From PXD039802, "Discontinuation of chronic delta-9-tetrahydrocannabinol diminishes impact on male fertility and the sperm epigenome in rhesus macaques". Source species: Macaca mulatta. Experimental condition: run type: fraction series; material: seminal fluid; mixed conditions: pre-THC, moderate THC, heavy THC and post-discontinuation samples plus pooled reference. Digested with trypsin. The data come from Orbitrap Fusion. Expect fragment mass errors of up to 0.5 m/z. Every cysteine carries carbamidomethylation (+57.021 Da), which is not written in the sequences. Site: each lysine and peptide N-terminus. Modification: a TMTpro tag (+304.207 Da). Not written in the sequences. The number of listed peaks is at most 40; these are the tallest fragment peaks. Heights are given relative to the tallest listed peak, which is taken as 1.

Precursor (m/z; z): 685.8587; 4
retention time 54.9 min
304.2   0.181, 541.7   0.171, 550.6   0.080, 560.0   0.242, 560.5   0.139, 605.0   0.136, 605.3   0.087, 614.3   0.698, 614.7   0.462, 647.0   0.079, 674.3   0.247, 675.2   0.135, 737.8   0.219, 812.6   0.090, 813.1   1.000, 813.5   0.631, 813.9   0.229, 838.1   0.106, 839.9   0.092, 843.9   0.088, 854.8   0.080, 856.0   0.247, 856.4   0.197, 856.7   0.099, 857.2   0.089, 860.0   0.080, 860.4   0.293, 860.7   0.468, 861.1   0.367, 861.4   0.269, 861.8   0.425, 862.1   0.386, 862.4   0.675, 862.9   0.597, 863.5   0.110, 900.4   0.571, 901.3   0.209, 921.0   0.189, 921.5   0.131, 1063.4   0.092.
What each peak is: {"304.2": "y2 +ER", "674.3": "y6", "900.4": "y8 +PE", "1063.4": "y9 +Y", "541.7": "b6++", "839.9": "b8++ +YK", "921.0": "b9++ +Y", "614.7": "b9+++", "647.0": "b10+++ +P", "813.1": "b15+++", "856.4": "b16+++ +E", "675.2": "y6 isotope", "901.3": "y8 isotope"}
Best hit: RDITYEYKYPEGSPEER [0.95]
Modified residues: only the fixed ones
Molecular formula: C110[13C]14H188N26[15N]4O39
Bond coverage: 7 of 16
Precursor neutral mass: 2739.406 Da